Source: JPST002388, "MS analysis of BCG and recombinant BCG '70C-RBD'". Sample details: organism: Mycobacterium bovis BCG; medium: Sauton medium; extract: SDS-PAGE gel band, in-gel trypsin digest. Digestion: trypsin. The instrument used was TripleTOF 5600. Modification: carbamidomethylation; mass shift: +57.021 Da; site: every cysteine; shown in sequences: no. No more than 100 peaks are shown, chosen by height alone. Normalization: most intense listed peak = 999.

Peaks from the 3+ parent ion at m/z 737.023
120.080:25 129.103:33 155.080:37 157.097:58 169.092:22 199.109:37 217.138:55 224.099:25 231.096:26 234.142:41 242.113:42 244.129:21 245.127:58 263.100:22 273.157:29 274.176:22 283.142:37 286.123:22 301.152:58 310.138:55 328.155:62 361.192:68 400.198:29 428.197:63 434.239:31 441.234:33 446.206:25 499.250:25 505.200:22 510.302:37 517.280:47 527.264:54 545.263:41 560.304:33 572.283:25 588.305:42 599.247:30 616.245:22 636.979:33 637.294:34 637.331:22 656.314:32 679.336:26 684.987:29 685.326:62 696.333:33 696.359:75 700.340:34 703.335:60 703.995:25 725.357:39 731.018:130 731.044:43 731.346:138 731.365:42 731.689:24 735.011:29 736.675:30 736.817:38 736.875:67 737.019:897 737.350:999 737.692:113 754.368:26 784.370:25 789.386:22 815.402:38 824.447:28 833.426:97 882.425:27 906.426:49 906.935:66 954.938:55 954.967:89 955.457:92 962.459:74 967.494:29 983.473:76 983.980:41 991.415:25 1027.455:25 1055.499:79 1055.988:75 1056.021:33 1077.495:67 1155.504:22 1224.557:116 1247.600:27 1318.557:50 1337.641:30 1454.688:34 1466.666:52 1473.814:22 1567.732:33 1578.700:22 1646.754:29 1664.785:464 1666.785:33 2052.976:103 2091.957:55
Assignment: VGSGPFPTELFDEHGEYLSK
Estimated confidence: near certain
Formula: C101H145N23O33 | Calculated mass: 2208.0375 Da | Measured neutral mass: 2208.047 Da | Residues the ladder does not order: G15-E16, Y17-L18, S19-K20
Fragment matches: 120.080: Imm-F; 129.103: a2+; 157.097: b2+; 199.109: internal PT; 231.096: internal TE; 234.142: y2+; 242.113: internal SGP; 244.129: b3+; 245.127: internal PF; 273.157: a4+; 283.142: b4-H2O+; 301.152: b4+; 441.234: internal PTEL; 510.302: y4+; 517.280: a6+; 527.264: b6-H2O+; 545.263: b6+; 588.305: internal PTELF; 679.336: y6-NH3+; 684.987: y18+++; 685.326: y18+++ isotope; 696.359: y6+; 703.335: internal PTELFD; 703.995: y19+++; 725.357: b8-H2O+; 731.018: prec-H2O+++; 731.346: prec-H2O+++ isotope; 737.019: prec+++; 737.350: prec+++ isotope; 784.370: y13++; 815.402: y7-H2O+; 833.426: y7+; 906.426: y15++; 906.935: y15++ isotope; 954.967: y16++; 962.459: y8+; 967.494: b10-H2O+; 983.473: y17++; 983.980: y17++ isotope; 1055.499: y19++; 1077.495: y9+; 1224.557: y10+; 1247.600: b12+; 1337.641: y11+; 1466.666: y12+; 1567.732: y13+; 1646.754: y14-H2O+; 1664.785: y14+; 2052.976: y18+; 2091.957: y19-H2O+